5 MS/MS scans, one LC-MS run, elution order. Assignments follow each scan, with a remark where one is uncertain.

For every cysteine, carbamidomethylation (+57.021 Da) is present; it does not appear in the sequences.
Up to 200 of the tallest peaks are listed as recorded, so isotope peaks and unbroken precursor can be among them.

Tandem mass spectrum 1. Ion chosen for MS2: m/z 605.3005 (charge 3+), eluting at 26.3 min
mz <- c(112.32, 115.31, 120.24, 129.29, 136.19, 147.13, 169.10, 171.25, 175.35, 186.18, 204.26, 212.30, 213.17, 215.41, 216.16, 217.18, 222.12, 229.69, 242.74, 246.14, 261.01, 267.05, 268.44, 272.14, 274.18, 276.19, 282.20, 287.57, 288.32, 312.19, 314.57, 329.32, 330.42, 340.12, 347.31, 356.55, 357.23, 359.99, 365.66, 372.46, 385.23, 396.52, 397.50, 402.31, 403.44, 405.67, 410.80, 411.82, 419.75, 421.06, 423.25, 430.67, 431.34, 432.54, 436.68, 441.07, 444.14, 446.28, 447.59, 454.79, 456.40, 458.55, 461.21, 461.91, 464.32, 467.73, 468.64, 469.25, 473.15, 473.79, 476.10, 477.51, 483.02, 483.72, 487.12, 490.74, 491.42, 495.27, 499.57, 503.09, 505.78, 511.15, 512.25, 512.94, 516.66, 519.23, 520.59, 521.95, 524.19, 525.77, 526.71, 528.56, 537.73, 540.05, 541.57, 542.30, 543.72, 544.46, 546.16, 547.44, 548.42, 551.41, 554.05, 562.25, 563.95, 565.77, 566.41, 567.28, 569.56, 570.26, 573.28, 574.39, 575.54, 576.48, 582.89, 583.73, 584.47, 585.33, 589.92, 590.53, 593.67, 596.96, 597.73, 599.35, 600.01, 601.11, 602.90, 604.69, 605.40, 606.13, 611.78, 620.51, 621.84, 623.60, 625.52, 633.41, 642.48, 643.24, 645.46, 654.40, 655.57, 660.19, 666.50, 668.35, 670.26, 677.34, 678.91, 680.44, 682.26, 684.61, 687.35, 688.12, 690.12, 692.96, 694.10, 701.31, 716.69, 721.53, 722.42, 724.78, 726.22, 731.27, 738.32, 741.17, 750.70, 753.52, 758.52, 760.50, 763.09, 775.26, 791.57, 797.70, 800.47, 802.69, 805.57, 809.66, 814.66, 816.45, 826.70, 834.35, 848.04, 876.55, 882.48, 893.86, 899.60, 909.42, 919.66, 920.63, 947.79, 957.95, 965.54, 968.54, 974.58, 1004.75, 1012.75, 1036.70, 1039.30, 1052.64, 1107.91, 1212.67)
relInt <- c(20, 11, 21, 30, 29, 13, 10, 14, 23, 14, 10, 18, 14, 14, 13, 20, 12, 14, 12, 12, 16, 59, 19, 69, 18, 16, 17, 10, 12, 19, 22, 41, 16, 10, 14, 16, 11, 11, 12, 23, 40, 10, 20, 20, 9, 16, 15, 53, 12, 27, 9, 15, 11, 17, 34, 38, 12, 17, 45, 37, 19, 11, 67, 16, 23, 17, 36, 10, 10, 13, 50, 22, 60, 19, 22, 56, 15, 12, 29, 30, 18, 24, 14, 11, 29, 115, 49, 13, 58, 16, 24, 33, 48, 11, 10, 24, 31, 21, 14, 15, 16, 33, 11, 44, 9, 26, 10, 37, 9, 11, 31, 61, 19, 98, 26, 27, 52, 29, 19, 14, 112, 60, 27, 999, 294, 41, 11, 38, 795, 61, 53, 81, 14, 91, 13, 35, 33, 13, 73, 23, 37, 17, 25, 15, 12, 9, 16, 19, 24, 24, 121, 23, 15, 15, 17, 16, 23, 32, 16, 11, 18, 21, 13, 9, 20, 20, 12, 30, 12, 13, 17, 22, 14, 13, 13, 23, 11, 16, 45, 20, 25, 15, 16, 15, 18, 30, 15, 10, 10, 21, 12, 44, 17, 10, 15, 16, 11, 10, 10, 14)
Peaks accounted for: no assignments
First choice: unidentified

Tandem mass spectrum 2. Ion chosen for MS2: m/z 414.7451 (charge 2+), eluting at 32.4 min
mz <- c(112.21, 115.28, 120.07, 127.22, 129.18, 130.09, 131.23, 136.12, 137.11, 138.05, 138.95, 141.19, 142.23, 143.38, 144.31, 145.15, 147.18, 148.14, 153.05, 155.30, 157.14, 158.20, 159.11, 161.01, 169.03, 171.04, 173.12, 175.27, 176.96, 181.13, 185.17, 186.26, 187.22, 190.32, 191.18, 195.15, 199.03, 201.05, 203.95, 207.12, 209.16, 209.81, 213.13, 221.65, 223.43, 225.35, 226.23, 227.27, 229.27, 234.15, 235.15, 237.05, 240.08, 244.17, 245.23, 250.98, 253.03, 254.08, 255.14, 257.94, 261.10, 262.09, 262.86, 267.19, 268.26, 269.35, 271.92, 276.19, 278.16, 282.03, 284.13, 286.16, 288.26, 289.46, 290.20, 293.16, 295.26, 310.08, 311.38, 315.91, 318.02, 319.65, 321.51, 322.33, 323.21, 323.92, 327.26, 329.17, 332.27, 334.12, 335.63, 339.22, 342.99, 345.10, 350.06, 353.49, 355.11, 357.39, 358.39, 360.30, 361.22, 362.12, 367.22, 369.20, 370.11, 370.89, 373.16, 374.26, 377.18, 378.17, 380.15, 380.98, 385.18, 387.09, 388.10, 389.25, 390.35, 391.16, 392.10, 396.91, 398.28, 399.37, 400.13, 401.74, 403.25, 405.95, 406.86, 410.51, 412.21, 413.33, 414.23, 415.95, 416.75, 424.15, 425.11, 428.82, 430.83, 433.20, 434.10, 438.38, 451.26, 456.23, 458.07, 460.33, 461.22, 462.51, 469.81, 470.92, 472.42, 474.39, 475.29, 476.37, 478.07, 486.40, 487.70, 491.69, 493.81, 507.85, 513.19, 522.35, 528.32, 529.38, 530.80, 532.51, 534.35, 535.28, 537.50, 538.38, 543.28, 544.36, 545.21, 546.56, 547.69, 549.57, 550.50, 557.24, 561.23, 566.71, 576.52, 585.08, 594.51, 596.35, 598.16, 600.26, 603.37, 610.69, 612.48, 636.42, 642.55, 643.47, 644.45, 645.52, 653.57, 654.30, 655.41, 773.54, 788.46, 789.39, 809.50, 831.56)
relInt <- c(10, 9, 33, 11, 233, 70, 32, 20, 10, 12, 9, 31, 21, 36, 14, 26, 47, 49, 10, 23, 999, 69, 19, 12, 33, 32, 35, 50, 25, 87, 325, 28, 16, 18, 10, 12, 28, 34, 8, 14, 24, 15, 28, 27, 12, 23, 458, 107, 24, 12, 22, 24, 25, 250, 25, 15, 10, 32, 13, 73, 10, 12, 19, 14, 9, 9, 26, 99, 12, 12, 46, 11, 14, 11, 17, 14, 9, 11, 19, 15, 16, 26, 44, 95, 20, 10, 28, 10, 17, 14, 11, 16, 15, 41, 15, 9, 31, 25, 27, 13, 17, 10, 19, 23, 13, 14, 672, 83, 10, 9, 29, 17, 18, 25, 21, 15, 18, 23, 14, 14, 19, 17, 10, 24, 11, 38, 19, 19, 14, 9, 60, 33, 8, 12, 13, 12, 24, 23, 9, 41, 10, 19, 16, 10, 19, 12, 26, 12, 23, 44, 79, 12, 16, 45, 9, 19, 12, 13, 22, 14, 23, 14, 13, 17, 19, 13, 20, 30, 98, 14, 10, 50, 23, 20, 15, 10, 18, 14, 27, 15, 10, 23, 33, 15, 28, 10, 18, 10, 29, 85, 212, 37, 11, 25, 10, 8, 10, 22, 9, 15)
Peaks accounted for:
  148.14 y1
  276.19 y2
  373.16 y3
  486.40 y4
  543.28 y5
  644.45 y6
  185.17 b2
  438.38 b5-H2O
  157.14 a2
  374.26 y3 isotope
  544.36 y5 isotope
  645.52 y6 isotope
First choice: AITGLPKE [85%] / other [15%]
Modified residues: none; Chemical formula: C37H65N9O12

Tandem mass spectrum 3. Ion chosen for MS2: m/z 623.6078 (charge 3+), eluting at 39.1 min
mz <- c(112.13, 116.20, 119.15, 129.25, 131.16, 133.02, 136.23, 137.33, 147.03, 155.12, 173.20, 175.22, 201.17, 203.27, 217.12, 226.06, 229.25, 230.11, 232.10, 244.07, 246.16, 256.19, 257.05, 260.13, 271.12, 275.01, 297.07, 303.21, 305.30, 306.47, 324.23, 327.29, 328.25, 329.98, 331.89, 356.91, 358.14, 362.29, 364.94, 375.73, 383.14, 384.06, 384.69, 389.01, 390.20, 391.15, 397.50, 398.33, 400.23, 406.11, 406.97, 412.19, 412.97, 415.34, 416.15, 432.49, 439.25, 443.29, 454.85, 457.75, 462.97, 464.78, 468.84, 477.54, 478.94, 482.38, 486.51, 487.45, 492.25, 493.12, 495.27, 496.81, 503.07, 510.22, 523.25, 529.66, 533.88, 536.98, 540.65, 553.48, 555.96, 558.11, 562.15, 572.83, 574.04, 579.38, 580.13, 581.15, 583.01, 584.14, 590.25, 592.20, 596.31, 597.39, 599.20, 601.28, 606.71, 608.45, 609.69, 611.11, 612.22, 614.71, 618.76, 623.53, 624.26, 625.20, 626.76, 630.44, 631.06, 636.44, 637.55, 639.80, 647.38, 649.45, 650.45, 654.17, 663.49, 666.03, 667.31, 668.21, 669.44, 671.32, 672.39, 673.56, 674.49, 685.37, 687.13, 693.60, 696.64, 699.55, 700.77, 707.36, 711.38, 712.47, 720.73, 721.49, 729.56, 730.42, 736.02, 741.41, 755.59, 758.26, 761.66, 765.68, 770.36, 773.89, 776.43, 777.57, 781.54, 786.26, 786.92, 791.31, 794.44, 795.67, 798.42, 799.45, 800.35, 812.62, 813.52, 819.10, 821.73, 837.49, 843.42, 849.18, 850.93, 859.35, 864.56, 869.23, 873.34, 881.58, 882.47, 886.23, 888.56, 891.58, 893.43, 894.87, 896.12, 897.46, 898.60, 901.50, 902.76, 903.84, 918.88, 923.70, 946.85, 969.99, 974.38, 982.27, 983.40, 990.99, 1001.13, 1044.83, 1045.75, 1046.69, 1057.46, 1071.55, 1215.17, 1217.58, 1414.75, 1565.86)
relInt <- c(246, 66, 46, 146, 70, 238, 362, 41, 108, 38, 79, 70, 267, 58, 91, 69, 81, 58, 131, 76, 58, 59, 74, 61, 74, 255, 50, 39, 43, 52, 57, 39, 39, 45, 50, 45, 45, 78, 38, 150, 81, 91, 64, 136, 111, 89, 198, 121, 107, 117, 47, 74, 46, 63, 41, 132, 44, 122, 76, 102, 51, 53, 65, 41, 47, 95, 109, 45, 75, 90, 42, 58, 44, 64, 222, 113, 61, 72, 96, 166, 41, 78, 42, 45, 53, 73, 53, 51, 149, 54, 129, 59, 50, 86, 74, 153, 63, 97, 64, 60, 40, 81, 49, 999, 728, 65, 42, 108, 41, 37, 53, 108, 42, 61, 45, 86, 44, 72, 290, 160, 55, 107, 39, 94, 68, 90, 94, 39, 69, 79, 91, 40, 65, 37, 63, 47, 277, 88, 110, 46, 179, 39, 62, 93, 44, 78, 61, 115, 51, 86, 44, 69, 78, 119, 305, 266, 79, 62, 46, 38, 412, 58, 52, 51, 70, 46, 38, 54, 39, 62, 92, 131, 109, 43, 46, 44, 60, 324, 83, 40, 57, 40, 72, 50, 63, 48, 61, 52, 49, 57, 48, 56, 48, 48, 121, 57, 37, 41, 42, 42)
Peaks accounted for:
  147.03 y1
  275.01 y3
  553.48 y5
  667.31 y6
  798.42 y7
  897.46 y8
  1057.46 y9
  523.25 y14 3+
  439.25 b4
  510.22 b5
  711.38 b7
  1071.55 b10
  136.23 Y immonium
  668.21 y6 isotope
  712.47 b7 isotope
  898.60 y8 isotope
First choice: MGIHANSTCVMNYDGAK [98%]
Modified residues: only the fixed ones; Chemical formula: C76H121N23O26S3

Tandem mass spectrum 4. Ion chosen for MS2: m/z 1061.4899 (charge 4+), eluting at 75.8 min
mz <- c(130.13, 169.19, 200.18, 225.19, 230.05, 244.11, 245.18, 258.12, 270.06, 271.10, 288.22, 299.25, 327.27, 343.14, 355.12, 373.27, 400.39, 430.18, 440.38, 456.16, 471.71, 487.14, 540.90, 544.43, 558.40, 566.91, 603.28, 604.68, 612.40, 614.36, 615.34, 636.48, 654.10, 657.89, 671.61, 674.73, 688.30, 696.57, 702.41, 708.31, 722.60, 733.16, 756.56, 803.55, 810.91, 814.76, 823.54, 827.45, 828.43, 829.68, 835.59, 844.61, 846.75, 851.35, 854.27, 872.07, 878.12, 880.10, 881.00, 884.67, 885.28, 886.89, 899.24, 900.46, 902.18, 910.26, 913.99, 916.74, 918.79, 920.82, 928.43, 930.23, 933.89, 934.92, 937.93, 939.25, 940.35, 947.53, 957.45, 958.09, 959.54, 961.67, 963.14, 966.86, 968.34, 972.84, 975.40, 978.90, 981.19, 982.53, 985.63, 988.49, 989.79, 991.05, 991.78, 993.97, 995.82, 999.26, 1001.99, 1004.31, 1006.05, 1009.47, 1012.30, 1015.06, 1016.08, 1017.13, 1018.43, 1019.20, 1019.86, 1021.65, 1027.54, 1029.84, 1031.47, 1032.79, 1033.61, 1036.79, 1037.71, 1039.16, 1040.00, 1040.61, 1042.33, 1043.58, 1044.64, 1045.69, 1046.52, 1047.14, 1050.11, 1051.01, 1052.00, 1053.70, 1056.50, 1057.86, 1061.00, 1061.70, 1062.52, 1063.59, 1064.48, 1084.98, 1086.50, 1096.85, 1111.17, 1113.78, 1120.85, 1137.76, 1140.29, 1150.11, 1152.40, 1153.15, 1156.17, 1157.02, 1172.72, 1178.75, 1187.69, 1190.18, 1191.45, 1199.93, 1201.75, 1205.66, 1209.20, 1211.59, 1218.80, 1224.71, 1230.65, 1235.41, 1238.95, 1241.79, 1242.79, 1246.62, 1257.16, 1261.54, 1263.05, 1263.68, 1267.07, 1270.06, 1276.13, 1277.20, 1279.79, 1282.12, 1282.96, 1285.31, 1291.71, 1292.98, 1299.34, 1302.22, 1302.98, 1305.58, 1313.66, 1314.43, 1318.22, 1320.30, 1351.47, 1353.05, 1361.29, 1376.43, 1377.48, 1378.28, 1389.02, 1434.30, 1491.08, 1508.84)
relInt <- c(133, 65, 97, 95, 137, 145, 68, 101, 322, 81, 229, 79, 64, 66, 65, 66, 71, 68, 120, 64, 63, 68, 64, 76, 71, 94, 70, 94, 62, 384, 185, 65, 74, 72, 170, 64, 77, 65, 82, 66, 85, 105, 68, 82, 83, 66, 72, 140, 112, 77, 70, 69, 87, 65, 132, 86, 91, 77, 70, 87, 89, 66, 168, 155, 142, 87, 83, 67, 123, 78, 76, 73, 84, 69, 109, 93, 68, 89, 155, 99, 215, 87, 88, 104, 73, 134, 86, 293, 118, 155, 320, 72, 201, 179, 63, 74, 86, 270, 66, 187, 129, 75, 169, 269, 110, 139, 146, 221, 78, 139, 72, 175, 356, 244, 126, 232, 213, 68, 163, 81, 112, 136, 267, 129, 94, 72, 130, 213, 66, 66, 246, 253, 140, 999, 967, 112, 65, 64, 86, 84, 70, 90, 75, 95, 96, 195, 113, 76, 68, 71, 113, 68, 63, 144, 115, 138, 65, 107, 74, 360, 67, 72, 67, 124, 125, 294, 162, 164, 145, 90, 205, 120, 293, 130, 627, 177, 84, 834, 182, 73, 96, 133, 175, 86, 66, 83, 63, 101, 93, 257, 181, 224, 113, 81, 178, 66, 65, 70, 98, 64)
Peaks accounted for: no assignments
First choice: none found

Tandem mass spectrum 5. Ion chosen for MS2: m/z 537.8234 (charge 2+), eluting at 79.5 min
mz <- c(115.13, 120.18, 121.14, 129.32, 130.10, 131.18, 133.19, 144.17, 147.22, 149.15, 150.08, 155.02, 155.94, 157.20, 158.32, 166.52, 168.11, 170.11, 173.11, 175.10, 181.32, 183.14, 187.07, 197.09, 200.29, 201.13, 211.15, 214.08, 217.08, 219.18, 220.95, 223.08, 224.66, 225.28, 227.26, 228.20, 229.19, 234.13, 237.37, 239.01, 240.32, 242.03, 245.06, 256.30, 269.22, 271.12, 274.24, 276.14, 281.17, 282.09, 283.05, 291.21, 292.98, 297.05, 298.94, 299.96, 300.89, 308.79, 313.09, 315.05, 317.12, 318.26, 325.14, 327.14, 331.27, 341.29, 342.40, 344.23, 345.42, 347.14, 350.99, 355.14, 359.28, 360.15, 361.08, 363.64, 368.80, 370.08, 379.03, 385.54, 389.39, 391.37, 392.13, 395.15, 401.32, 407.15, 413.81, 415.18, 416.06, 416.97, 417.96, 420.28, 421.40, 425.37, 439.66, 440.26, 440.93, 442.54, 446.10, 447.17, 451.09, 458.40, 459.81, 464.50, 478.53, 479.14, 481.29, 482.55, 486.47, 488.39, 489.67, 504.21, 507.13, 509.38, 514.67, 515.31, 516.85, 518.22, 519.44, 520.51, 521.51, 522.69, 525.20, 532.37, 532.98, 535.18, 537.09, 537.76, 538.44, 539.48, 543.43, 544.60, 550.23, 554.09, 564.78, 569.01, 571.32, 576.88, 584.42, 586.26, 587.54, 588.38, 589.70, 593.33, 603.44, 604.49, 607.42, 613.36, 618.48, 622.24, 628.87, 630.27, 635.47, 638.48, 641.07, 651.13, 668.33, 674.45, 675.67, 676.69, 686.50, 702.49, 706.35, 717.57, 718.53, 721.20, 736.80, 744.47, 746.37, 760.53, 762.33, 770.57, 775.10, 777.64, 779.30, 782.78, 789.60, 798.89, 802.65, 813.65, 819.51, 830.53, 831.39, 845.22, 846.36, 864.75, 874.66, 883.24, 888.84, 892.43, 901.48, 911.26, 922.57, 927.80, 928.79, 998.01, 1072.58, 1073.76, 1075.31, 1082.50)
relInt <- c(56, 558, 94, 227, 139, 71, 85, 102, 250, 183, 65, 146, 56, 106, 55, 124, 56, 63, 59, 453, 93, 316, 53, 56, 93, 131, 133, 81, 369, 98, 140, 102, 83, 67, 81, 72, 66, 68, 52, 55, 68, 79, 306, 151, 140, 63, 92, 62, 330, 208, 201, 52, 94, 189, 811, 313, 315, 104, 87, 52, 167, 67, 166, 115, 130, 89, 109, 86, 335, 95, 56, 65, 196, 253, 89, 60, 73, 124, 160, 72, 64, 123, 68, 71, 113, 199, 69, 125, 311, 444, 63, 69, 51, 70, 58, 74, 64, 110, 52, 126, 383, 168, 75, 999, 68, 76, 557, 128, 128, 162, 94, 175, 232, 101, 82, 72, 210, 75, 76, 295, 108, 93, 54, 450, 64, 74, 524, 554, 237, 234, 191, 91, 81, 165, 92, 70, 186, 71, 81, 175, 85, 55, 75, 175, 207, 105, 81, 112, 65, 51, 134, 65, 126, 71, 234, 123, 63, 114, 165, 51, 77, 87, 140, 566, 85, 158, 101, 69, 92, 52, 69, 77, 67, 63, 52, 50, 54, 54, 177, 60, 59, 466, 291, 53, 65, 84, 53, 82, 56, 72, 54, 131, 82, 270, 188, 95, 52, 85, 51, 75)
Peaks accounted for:
  147.22 y1
  391.37 y3
  504.21 y4
  603.44 y5
  717.57 y6
  830.53 y7
  416.06 y7 2+
  927.80 y8
  464.50 y8 2+
  245.06 b2
  571.32 b5
  227.26 b2-H2O
  217.08 a2
  604.49 y5 isotope
  718.53 y6 isotope
  831.39 y7 isotope
  928.79 y8 isotope
First choice: FPLNVIMLK [90%]
Modified residues: none; Chemical formula: C52H87N11O11S

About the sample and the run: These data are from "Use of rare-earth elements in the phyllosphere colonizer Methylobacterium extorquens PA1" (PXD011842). The analysed material came from Methylorubrum extorquens PA1. Recorded for this sample: strain: PA1; material: bacterial cells. Cleaved with trypsin. Fragment spectra were generated by HCD and measured on Orbitrap Fusion. The fragment scans are low resolution (about ±0.5 m/z).